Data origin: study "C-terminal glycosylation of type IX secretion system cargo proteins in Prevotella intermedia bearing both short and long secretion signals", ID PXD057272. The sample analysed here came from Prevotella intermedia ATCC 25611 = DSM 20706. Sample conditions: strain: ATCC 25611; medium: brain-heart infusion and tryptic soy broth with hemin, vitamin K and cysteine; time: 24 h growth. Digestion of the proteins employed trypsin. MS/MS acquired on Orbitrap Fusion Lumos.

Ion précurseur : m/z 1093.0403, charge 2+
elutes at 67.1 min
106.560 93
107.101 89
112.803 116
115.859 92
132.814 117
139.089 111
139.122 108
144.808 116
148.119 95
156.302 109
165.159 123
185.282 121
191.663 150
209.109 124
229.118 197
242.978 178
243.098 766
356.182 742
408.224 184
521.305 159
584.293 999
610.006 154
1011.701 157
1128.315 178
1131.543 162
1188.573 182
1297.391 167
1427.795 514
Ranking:
1. (+26)-TDLLDIVNSGYGEFNLNFK | uncertain
Marked peaks:
internal DL 229.118
b2 243.098
b3 356.182
y3 408.224
y4 521.305
b5 584.293
y9 1131.543
y10 1188.573